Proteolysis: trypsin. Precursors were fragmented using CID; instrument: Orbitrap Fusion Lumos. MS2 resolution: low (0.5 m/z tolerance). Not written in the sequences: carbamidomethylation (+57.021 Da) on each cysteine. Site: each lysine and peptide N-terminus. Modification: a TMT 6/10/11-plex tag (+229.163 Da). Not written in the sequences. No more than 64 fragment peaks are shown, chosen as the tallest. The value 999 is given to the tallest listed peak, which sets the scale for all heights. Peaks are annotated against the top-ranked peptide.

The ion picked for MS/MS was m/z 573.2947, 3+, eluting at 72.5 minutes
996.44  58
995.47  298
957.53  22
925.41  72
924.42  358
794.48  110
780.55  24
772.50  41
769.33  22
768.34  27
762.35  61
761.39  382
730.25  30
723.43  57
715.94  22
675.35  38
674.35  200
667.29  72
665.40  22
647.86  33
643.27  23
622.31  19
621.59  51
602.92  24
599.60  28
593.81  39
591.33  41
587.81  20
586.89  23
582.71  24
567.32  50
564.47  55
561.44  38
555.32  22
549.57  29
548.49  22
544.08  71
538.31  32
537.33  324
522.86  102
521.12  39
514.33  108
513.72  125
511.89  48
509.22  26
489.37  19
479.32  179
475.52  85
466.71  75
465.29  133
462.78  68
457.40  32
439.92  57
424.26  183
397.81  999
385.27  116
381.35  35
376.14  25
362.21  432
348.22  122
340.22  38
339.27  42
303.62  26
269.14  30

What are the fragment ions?
397.81 → b5++
362.21 → b4++
761.39 → y6
924.42 → y7
537.33 → b3
995.47 → y8
674.35 → y5
424.26 → b2
479.32 → b6++
513.72 → b7-H2O++
385.27 → y3
794.48 → b5
514.33 → y4
522.86 → b7++
667.29 → b9++
925.41 → y7 isotope
462.78 → y7++
762.35 → y6 isotope
996.44 → y8 isotope
723.43 → b4
772.50 → b11++
591.33 → y9++
675.35 → y5 isotope
381.35 → y6++
647.86 → y10++
538.31 → b3 isotope
602.92 → b8++
957.53 → b6
715.94 → b10++

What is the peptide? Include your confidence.
1. GHLWAYSCEPLR [very strong, 99%]

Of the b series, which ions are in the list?
b2, b3, b4, b5, b6, b7, b8, b9, b10 and b11.

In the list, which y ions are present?
y3, y4, y5, y6, y7, y8, y9 and y10.